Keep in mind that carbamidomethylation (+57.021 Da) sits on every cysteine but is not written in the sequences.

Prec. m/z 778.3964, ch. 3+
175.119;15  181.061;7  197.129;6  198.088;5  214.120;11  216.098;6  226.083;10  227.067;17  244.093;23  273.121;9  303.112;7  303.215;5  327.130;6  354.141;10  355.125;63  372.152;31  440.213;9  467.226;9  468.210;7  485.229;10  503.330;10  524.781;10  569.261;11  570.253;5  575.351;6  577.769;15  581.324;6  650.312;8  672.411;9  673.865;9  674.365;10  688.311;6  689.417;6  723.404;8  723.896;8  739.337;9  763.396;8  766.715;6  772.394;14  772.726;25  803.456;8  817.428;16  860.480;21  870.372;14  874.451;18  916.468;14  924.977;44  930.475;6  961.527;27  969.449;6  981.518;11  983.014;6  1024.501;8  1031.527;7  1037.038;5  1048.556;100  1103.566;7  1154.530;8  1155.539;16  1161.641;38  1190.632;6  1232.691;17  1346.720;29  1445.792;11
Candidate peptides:
#1 QDQITNGMVNAISTGNWSLKR 0.99
Mods: none; Formula: C98H161N31O33S; Calculated monoisotopic mass: 2332.1594 Da; Error: +3.4 ppm; Cleavages seen: 16 of 20; Protein match: DNA-directed RNA polymerase III subunit RPC2 (POLR3B, Q9NW08); Position in protein: 408-428; Species: Homo sapiens; Precursor neutral mass: 2332.167 Da
Peak assignments:
1048.556 y(9)
355.125 b(3)-NH3
924.977 y(17)(2+)
1161.641 y(10)
372.152 b(3)
1346.720 y(12)
961.527 y(8)
772.726 parent-NH3(3+)
244.093 b(2)
860.480 y(7)
874.451 y(16)(2+)
227.067 b(2)-NH3
817.428 y(15)(2+)
175.119 y(1)
772.394 parent-H2O(3+)
916.468 y(17)-NH3(2+)
870.372 b(8)-H2O
981.518 y(18)(2+)
1445.792 y(13)
569.261 b(5)-NH3
214.120 int(VN)
674.365 y(12)(2+) 13C
503.330 y(4)
354.141 b(3)-H2O
226.083 b(2)-H2O
524.781 y(9)(2+)
673.865 y(12)(2+)
739.337 b(7)-H2O
467.226 b(4)-H2O
273.121 int(TNG)
1154.530 b(11)-H2O
723.404 y(13)(2+)
803.456 y(6)
468.210 b(4)-NH3
303.112 int(NGM)
1031.527 y(9)-NH3
969.449 b(9)-H2O
689.417 y(5)
581.324 y(10)(2+)
216.098 a(2)
1037.038 y(19)-NH3(2+)
303.215 y(2)

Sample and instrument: Sample source (organism): Homo sapiens. Conditions of this sample: treatment: SP1 motif DNA; method: label-free; reduction/alkylation: TCEP and MMTS. Enzyme: trypsin. Note that fragmentation was by HCD.